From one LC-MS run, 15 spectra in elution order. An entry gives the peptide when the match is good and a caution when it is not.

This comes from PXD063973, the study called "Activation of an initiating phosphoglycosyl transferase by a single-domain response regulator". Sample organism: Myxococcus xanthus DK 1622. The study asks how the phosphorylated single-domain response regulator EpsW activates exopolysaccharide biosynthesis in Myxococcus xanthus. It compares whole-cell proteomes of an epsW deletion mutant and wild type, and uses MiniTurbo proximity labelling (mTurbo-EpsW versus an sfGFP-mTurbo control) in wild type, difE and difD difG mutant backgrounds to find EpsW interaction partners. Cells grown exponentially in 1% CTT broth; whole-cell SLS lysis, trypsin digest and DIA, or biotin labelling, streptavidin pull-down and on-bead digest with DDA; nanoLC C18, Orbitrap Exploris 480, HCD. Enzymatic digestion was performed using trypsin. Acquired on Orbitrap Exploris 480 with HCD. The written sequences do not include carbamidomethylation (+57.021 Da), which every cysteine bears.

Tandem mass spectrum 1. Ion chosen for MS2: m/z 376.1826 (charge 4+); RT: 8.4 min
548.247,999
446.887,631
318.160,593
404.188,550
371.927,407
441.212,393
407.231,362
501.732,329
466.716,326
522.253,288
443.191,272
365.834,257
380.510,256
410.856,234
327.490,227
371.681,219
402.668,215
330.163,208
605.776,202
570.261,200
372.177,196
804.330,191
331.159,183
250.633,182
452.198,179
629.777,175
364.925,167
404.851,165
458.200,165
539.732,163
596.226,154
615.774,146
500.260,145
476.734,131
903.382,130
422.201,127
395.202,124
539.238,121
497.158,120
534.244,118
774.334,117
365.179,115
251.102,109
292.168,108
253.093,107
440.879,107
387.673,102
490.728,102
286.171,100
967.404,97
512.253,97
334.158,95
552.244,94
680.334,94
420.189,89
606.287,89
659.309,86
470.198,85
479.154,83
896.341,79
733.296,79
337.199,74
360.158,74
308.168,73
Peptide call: YKAHVEDHDYPK (0.99)
Elemental formula: C68H96N18O21 | Mass error: +1.0 ppm | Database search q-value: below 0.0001
Fragment matches:
250.633: b4²⁺
253.093: internal DH
292.168: b2
327.490: b8³⁺
330.163: y5²⁺
337.199: internal KAH
365.834: b9³⁺
371.681: precursor-H2O⁴⁺
371.927: precursor-NH3⁴⁺
372.177: precursor-NH3⁴⁺ 13C
380.510: y9³⁺
387.673: y6²⁺
404.188: y10³⁺
407.231: y3
420.189: b10³⁺
422.201: b7²⁺
443.191: y7-H2O²⁺
446.887: y11³⁺
452.198: y7²⁺
490.728: b8²⁺
500.260: b4
501.732: y8²⁺
522.253: y4
539.238: b9-H2O²⁺
539.732: b9-NH3²⁺
548.247: b9²⁺
570.261: y9²⁺
605.776: y10²⁺
629.777: b10²⁺
659.309: y5
774.334: y6
903.382: y7

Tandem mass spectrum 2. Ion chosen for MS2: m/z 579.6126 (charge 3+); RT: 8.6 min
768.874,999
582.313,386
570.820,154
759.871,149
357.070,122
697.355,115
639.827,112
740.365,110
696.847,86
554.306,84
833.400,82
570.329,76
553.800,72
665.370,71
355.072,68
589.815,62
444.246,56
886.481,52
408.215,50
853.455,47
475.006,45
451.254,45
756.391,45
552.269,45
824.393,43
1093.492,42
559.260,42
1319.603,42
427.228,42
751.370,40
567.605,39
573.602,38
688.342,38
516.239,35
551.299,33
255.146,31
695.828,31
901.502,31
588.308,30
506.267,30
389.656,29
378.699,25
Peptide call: AEGSNDGPRPPAGSPEAK (0.99)
Elemental formula: C71H113N23O28 | Mass error: +2.0 ppm | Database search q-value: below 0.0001
Fragment matches:
378.699: y8²⁺
427.228: y9²⁺
444.246: y4
553.800: y11²⁺
554.306: y11²⁺ 13C
573.602: precursor-H2O³⁺
582.313: y12²⁺
588.308: y6
639.827: y13²⁺
688.342: y14-NH3²⁺
695.828: b15²⁺
696.847: y14²⁺
697.355: y14²⁺ 13C
740.365: y15²⁺
756.391: y8
759.871: y16-H2O²⁺
768.874: y16²⁺
824.393: y17-H2O²⁺
833.400: y17²⁺
853.455: y9

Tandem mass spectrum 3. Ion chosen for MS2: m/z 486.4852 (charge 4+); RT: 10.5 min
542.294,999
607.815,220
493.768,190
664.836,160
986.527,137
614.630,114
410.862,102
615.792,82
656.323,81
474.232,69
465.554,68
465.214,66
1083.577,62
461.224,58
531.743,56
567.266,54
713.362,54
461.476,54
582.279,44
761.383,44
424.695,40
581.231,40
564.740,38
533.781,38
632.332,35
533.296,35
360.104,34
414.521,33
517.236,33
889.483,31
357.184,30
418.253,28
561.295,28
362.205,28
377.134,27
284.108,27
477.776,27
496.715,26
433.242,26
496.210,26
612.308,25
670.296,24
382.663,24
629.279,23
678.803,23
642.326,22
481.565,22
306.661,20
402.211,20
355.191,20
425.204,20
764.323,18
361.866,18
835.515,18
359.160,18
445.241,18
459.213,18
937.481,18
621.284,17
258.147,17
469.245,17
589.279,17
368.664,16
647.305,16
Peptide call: TPSRAEAPADVASEDDRR (0.90)
Elemental formula: C77H127N27O32 | Mass error: -1.2 ppm | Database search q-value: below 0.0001
Fragment matches:
258.147: a3
357.184: b7²⁺
410.862: y11³⁺
424.695: y7²⁺
461.224: y17⁴⁺
461.476: y17⁴⁺ 13C
474.232: y8²⁺
531.743: y9²⁺
567.266: y10²⁺
582.279: y16³⁺
614.630: y17³⁺
615.792: y11²⁺
642.326: b6
713.362: b7
Looks chimeric with: MNMPPKEAQASQK (3+, m/z 487.24): y3 362.205, b3 377.134, y4 433.242, y7 761.383, y9 986.527, y10 1083.577

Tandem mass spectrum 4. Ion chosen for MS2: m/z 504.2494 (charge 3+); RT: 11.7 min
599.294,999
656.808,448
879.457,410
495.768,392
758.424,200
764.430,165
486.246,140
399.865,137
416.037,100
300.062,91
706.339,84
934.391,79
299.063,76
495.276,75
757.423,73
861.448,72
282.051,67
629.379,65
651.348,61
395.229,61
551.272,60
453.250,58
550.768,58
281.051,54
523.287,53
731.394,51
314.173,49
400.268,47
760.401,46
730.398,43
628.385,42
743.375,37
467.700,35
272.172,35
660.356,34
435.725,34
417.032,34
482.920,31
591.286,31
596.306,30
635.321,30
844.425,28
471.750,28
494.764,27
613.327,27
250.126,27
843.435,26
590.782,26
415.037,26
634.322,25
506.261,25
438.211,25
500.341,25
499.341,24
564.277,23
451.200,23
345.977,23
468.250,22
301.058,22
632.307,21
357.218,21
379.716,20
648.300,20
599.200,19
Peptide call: VVDPETGRPCAPGR (0.90)
Elemental formula: C62H103N21O21S | Mass error: -6.2 ppm | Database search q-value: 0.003
Fragment matches:
314.173: b3
399.865: y11³⁺
435.725: y8²⁺
438.211: y12³⁺
486.246: y9²⁺
550.768: y10²⁺
551.272: y10²⁺ 13C
590.782: y11-NH3²⁺
591.286: y11-NH3²⁺ 13C
599.294: y11²⁺
648.300: y12-NH3²⁺
656.808: y12²⁺
706.339: y13²⁺
Looks chimeric with: KDLQQFTK (2+, m/z 504.28): y3 395.229, y4 523.287, b5 613.327, y5 651.348, b6 760.401, y6 764.430, b7 861.448, y7 879.457

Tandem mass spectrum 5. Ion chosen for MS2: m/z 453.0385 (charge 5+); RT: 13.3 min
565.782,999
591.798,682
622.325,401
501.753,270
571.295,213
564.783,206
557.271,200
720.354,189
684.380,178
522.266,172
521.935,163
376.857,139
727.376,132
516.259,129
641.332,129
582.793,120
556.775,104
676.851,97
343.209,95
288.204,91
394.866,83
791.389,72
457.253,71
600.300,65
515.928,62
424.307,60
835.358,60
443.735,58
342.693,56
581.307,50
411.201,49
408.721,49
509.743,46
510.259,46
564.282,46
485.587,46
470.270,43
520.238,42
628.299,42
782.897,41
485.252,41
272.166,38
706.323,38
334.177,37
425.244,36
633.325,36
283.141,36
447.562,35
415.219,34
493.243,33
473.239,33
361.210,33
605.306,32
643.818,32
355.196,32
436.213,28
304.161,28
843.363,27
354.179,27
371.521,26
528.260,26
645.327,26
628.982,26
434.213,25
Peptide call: GLGPQQVQTAVPDRDKGEHTK (0.90)
Elemental formula: C95H157N31O33 | Mass error: +0.0 ppm | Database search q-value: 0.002
Fragment matches:
283.141: internal GPQ
354.179: internal PQQ
394.866: y10³⁺
411.201: internal GPQQ
457.253: internal RDKG
485.252: y13³⁺
485.587: y13³⁺ 13C
564.282: b6-NH3
581.307: b6
582.793: y10-H2O²⁺
591.798: y10²⁺
641.332: y11²⁺
676.851: y12²⁺
727.376: y13²⁺
782.897: y14-NH3²⁺

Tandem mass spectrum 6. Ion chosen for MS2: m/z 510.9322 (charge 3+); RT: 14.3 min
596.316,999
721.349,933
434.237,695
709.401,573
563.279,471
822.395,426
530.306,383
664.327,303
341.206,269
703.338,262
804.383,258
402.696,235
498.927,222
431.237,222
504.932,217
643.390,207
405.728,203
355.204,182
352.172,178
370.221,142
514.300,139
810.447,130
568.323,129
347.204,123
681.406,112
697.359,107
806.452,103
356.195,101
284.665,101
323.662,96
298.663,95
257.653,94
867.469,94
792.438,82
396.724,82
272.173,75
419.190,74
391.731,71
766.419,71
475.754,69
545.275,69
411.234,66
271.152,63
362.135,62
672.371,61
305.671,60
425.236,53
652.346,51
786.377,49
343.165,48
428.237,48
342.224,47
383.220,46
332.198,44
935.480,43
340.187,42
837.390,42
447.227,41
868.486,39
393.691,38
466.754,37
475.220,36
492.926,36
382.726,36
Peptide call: GGRVPELTGTESTAR (0.99)
Elemental formula: C62H107N21O24 | Mass error: -3.3 ppm | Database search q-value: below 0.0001
Fragment matches:
271.152: b3
298.663: b6²⁺
323.662: y6-H2O²⁺
340.187: internal PEL
342.224: a4
347.204: y3
352.172: y7-H2O²⁺
355.204: b7²⁺
370.221: b4
396.724: b8-H2O²⁺
402.696: y8-H2O²⁺
405.728: b8²⁺
425.236: b9-H2O²⁺
434.237: y4
475.754: b10-H2O²⁺
504.932: precursor-H2O³⁺
563.279: y5
568.323: a6
596.316: b6
664.327: y6
681.406: a7
703.338: y7-H2O
709.401: b7
721.349: y7
792.438: b8-H2O
804.383: y8-H2O
810.447: b8
822.395: y8
867.469: b9
935.480: y9
Looks chimeric with: ESYLVQQR (2+, m/z 511.77): y3 431.237, y4 530.306, y5 643.390, y6 806.452

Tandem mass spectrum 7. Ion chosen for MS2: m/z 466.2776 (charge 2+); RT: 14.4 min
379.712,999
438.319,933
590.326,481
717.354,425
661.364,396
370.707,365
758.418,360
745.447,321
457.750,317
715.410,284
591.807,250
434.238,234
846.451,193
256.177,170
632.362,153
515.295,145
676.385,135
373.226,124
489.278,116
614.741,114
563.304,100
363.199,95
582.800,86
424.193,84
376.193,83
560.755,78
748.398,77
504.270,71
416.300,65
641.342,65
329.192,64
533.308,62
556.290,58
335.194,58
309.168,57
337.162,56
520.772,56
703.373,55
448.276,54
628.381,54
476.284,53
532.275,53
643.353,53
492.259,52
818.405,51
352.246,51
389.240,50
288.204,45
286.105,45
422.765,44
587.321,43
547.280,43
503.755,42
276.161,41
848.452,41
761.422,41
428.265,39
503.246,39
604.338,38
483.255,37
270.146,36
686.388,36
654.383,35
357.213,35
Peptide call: SVLKDIEK (0.90)
Elemental formula: C41H74N10O14 | Mass error: +2.2 ppm | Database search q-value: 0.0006
Fragment matches:
373.226: y6²⁺
389.240: y3
422.765: y7²⁺
504.270: y4
632.362: y5
745.447: y6

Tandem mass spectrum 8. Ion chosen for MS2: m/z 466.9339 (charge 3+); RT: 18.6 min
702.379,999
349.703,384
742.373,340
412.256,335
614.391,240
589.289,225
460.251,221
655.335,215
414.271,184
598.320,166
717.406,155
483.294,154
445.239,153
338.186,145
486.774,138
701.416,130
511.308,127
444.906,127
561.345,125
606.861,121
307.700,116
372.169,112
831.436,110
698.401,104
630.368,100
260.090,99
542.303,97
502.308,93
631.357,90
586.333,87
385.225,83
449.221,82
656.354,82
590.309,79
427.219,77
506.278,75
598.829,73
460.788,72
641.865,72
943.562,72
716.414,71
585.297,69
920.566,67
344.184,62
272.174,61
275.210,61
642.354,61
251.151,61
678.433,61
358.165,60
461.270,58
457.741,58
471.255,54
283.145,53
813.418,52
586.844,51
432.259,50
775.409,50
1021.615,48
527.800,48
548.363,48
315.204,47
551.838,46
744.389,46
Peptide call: VQVEELSPIEKK (0.90)
Elemental formula: C62H107N15O21 | Mass error: +2.3 ppm | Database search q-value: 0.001
Fragment matches:
275.210: y2
307.700: y5²⁺
461.270: precursor-NH3³⁺
527.800: y9-H2O²⁺
585.297: b5
586.333: y10²⁺
614.391: y5
641.865: y11-NH3²⁺
701.416: y6
943.562: y8

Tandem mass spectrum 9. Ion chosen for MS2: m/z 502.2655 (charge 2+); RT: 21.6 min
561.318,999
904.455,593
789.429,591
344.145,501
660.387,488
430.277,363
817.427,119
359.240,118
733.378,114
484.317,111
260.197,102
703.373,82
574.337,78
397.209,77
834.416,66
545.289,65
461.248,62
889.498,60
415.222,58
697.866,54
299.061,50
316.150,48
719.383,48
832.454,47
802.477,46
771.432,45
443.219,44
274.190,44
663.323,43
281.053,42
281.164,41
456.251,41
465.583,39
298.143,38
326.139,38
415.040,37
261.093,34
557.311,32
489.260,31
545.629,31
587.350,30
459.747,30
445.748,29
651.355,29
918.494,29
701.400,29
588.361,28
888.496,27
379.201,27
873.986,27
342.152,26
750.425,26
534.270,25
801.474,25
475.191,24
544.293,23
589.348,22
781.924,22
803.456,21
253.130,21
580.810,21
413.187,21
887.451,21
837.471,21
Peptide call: VDEVMALAR (0.99)
Elemental formula: C42H74N12O14S | Mass error: -0.4 ppm | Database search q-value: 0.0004
Fragment matches:
281.164: y5²⁺
316.150: a3
326.139: b3-H2O
344.145: b3
359.240: y3
415.222: a4
430.277: y4
443.219: b4
544.293: y5-NH3
561.318: y5
660.387: y6
789.429: y7
904.455: y8

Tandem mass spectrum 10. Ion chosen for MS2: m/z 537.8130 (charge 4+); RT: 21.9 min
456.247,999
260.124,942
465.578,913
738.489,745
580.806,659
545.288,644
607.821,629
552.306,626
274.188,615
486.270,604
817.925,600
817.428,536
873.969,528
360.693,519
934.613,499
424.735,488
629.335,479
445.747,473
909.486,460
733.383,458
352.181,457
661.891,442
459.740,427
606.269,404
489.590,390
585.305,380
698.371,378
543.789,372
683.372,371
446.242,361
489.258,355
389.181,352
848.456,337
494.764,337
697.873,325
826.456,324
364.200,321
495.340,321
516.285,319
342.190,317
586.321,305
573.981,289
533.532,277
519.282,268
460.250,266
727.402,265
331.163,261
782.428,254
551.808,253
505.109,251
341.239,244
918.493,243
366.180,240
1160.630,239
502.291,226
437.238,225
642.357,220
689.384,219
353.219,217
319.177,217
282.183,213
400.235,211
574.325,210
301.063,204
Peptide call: LKNFSHVPYQPVGPVKLPK (0.90)
Elemental formula: C103H162N26O24 | Mass error: -1.2 ppm | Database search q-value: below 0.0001
Fragment matches:
341.239: y6²⁺
364.200: b6²⁺
486.270: b4-NH3
543.789: b9²⁺
607.821: b10²⁺
661.891: y12²⁺
727.402: b6
738.489: y7
826.456: b7
934.613: y9

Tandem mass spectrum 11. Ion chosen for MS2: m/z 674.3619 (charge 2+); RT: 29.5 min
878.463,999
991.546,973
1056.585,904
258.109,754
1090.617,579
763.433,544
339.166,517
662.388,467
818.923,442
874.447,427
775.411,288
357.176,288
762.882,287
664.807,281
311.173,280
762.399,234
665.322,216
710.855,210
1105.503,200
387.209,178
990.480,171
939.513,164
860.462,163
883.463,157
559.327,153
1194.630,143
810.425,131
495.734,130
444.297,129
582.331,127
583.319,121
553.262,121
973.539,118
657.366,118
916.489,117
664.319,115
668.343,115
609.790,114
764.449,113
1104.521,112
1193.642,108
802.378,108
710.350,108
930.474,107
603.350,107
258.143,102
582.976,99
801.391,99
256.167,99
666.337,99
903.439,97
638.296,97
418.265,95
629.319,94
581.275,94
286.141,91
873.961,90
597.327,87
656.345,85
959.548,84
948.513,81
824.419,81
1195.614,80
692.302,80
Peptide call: EQVIDTPFGTLK (0.99)
Elemental formula: C61H98N14O20 | Mass error: +0.8 ppm | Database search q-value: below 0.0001
Fragment matches:
258.109: b2
339.166: b3-H2O
357.176: b3
418.265: y4
662.388: y6
763.433: y7
860.462: y8-H2O
878.463: y8
973.539: y9-H2O
991.546: y9
1090.617: y10

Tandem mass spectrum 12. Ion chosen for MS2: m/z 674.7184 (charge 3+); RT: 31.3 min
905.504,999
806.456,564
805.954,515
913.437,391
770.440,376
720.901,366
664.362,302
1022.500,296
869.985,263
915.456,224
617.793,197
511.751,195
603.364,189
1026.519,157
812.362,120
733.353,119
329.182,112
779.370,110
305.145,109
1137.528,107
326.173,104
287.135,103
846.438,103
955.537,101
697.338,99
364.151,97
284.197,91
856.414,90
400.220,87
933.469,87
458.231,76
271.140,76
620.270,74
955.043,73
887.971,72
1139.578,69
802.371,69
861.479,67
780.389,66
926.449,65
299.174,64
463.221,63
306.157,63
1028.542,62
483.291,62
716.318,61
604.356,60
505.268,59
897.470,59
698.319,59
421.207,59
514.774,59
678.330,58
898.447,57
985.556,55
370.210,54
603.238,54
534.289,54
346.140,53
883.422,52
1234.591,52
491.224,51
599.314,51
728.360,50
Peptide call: LVAQAVLGERPAVDLAPFR (0.99)
Elemental formula: C92H152N26O25 | Mass error: -4.4 ppm | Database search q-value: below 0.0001
Fragment matches:
271.140: internal AQA
284.197: b3
299.174: internal VAQ
370.210: internal VAQA
483.291: b5
603.364: y5
664.362: y12²⁺
720.901: y13²⁺
770.440: y14²⁺
805.954: y15²⁺
806.456: y15²⁺ 13C
861.479: y16-NH3²⁺
869.985: y16²⁺
905.504: y17²⁺
955.043: y18²⁺
955.537: y18²⁺ 13C
985.556: y9

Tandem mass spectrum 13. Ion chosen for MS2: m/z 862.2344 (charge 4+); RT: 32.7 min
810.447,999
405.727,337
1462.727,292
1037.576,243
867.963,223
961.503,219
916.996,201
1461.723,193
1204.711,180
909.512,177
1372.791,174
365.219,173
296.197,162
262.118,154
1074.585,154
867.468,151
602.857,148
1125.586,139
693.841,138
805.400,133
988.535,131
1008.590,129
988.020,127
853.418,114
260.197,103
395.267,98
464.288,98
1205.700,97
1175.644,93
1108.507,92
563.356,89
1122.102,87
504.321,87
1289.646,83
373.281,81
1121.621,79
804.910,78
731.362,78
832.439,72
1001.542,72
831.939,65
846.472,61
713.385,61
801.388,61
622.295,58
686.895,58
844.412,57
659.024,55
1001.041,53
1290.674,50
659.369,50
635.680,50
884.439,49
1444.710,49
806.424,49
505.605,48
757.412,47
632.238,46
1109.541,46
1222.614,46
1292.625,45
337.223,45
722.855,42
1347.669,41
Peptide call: LQPGQSMVQRPPPPPPPVAVPAPVVVPPEVAAAR (0.90)
Elemental formula: C158H257N43O41S | Mass error: +0.5 ppm | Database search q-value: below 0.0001
Fragment matches:
296.197: internal PVV
365.219: internal PPVA
395.267: internal PVVV
405.727: y8²⁺
464.288: internal PPVAV
563.356: internal PAPVVV
602.857: y12²⁺
686.895: y14²⁺
713.385: y7
757.412: b14²⁺
810.447: y8
909.512: y9
988.020: b19²⁺
1008.590: y10
1037.576: b20²⁺
1121.621: b22²⁺
1125.586: b10
1204.711: y12
1222.614: b11
1372.791: y14

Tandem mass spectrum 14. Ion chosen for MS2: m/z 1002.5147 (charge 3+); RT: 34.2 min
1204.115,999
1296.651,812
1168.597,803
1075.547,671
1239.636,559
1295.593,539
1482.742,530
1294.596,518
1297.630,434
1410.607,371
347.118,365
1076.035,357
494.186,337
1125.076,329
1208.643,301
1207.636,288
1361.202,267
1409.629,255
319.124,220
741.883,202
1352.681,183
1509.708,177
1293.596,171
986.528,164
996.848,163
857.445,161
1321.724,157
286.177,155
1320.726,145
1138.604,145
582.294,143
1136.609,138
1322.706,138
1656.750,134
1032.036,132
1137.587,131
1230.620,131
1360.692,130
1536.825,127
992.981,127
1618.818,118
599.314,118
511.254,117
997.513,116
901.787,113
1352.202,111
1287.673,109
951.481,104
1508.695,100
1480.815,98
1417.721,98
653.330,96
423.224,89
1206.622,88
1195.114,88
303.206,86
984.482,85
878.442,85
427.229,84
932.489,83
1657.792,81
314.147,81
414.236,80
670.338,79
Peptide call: TALQNAASVSSLMLTTEAMVAERPKEEK (0.90)
Elemental formula: C126H217N35O45S2 | Mass error: +0.4 ppm | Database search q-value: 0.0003
Fragment matches:
286.177: b3
314.147: internal QNA
414.236: b4
427.229: internal ALQN
511.254: b5-NH3
582.294: b6-NH3
599.314: b6
653.330: b7-NH3
857.445: y15-H2O²⁺
986.528: y8
996.848: precursor-NH3³⁺
1032.036: y18²⁺
1075.547: y19²⁺
1125.076: y20²⁺
1168.597: y21²⁺
1195.114: y22-H2O²⁺
1204.115: y22²⁺
1230.620: y23-H2O²⁺
1239.636: y23²⁺
1287.673: y11
1296.651: y24²⁺
1360.692: y25²⁺
1361.202: y25²⁺ 13C
1618.818: y14

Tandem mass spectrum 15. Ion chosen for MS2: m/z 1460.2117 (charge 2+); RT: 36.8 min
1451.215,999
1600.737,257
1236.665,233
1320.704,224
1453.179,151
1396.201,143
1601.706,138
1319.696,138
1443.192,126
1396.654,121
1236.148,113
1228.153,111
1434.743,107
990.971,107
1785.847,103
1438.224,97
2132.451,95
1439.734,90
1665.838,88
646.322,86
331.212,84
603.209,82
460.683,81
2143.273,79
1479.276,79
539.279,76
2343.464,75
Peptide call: EALNQALAEEMERDANVYLIGEEVGR (0.60)
Fragment matches:
331.212: y3
646.322: y6
1319.696: y12
1434.743: y13
1451.215: precursor-H2O²⁺
1600.737: b14
1785.847: b16